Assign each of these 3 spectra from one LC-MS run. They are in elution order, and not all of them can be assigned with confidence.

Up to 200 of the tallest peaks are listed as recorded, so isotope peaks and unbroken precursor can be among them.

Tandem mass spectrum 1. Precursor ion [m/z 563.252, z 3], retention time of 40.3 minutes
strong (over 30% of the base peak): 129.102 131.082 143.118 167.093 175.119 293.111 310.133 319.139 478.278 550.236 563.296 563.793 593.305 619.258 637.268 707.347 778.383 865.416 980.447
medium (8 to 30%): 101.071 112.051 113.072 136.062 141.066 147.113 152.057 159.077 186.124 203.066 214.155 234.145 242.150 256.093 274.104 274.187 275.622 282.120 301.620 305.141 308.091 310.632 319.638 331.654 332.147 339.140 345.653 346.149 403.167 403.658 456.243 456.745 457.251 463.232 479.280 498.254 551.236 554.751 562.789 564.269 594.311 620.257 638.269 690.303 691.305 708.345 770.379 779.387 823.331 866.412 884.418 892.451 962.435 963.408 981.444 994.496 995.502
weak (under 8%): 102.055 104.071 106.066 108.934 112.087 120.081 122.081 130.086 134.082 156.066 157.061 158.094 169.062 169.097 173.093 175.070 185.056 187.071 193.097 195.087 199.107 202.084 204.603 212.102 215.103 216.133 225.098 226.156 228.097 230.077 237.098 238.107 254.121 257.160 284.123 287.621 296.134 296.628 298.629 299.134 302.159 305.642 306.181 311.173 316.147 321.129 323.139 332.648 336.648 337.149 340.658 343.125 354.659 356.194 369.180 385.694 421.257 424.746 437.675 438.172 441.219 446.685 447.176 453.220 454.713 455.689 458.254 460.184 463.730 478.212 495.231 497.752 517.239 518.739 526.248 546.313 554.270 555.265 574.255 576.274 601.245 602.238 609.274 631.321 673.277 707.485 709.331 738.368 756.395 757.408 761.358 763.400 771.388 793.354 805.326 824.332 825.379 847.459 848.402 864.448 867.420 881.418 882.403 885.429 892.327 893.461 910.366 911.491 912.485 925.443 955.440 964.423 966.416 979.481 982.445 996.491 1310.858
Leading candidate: H(+57.02)SGPNSADSANDGFVR
Est. probability: 55%
Other candidates: (+57.02)-HSGPNSADSANDGFVR [20%]
Fragment annotation, assuming the first: y1 (175.119), y2 (274.187), y3 (421.257), y4 (478.278), y5 (593.305), y6 (707.347), y7 (778.383), y8 (865.416), y9 (980.447), y10++ (526.248), b2 (282.120), b3 (339.140), b5 (550.236), b5++ (275.622), b6 (637.268), b6++ (319.139), b7++ (354.659), b8 (823.331), b9 (910.366), b9++ (455.689), y1-NH3 (158.094), y2-NH3 (257.160), y5-NH3 (576.274), y7-NH3 (761.358), y9-H2O (962.435), y10-H2O++ (517.239), b3-H2O (321.129), b6-H2O (619.258), b6-H2O++ (310.133), b7-H2O (690.303), b7-H2O++ (345.653), b8-H2O (805.326), b8-H2O++ (403.167), b8-NH3++ (403.658), b9-H2O++ (446.685), b9-NH3++ (447.176), a1 (167.093), a2 (254.121), a6 (609.274), int(SA-CO) (131.082), int(SA-H2O) (141.066), int(SA) (159.077), int(DS-CO) (175.070), int(DS-H2O) (185.056), int(AD) (187.071), int(NS) (202.084), int(DS) (203.066), int(PN) (212.102), int(ND) (230.077), int(SAD-H2O) (256.093), int(SAD) (274.104), int(PNS) (299.134), imm R-NH3 (112.087), imm F (120.081), b6-H2O++ isotope (310.632), b6++ isotope (319.638), y4 isotope (479.280), b5 isotope (551.236), y5 isotope (594.311), b6-H2O isotope (620.257), b6 isotope (638.269), b7-H2O isotope (691.305), y6 isotope (708.345), y7 isotope (779.387), b8 isotope (824.332), y8 isotope (866.412), y8 2nd isotope (867.420), y9 isotope (981.444), y9 2nd isotope (982.445)

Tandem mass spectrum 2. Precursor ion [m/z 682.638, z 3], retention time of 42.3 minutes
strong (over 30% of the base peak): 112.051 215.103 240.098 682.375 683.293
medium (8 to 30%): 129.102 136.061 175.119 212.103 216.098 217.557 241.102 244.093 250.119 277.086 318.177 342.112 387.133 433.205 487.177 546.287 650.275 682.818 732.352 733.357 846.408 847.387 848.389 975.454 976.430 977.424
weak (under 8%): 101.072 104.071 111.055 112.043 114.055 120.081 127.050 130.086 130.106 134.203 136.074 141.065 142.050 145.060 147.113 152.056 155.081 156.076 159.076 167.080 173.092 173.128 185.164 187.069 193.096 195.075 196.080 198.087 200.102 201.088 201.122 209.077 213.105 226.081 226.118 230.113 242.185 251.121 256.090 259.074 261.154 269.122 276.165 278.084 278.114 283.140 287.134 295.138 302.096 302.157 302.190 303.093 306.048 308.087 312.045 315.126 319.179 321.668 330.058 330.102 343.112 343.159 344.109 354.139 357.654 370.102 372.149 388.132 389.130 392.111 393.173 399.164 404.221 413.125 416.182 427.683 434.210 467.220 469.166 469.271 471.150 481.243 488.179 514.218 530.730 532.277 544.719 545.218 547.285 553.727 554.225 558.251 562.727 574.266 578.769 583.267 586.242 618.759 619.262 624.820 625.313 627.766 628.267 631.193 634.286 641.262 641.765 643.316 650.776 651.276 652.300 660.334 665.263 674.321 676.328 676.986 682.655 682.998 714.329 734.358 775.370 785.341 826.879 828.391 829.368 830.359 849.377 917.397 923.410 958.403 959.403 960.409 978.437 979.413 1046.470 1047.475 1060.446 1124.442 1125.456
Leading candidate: (+57.02)-DAQDVQASQAEADQQQTR
Est. probability: 25%
Other candidates: D(+57.02)AQDVQASQAEADQQQTR [10%]
Fragment annotation, assuming the first: y1 (175.119), y2 (276.165), y3 (404.221), y4 (532.277), y5 (660.334), y6 (775.370), y7 (846.408), y8 (975.454), y9 (1046.470), b2 (244.093), b3 (372.149), b4 (487.177), b5 (586.242), b7 (785.341), y5-NH3 (643.316), y5-H2O++ (321.668), y7-H2O (828.391), y7-NH3 (829.368), y8-NH3 (958.403), y10-H2O++ (578.769), b2-H2O (226.081), b3-H2O (354.139), b4-H2O (469.166), a1 (145.060), a2 (216.098), a5 (558.251), imm Q (101.072), b4 isotope (488.179), y9 isotope (1047.475)

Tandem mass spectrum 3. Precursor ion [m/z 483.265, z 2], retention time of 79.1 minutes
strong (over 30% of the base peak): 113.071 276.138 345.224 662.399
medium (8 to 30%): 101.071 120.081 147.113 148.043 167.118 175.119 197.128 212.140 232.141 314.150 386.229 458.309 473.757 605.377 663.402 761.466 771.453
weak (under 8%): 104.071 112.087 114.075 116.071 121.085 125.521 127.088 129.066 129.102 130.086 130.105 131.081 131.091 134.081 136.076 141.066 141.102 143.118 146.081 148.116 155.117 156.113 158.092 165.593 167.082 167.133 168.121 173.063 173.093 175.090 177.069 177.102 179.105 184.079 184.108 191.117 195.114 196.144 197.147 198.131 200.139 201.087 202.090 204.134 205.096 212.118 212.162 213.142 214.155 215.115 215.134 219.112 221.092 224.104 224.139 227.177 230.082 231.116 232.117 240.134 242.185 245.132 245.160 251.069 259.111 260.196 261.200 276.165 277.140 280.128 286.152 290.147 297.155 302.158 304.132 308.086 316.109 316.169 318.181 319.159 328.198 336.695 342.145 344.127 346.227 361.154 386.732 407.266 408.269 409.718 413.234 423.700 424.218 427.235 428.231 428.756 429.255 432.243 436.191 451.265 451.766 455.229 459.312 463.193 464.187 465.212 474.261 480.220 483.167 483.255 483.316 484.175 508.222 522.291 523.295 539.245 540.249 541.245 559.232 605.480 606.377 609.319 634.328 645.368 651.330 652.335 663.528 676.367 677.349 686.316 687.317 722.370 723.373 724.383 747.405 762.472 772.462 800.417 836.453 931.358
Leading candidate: (+57.02)-M(+15.99)VGFIIGR
Est. probability: 90%
Fragment annotation: y1 (175.119), y2 (232.141), y3 (345.224), y4 (458.309), y5 (605.377), y6 (662.399), y7 (761.466), b2 (304.132), b3 (361.154), b4 (508.222), y1-NH3 (158.092), y2-NH3 (215.115), y3-NH3 (328.198), y6-NH3 (645.368), b2-CH4SO (240.134), b3-CH4SO (297.155), a1 (177.069), a2 (276.138), prec-CH4SO++ (451.265), int(GF-CO) (177.102), int(GF) (205.096), int(II) (227.177), int(GFI) (318.181), imm R-NH3 (112.087), imm F (120.081), imm F isotope (121.085), a2 isotope (277.140), y3 isotope (346.227), prec-CH4SO++ isotope (451.766), y4 isotope (459.312), y5 isotope (606.377), y6 isotope (663.402), y7 isotope (762.472)

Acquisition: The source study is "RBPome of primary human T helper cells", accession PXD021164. Species of origin: Homo sapiens. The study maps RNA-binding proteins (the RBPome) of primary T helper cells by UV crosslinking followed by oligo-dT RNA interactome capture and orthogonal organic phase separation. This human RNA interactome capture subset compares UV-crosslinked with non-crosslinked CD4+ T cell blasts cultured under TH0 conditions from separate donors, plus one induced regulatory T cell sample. The sample: material: CD4+ T helper cells (TH0 culture); treatment: UV crosslinking; extract: oligo-dT RNA interactome capture eluate, RNase treated. The protease here was trypsin. Mass spectrometer: Q Exactive HF. Fragmentation method: HCD.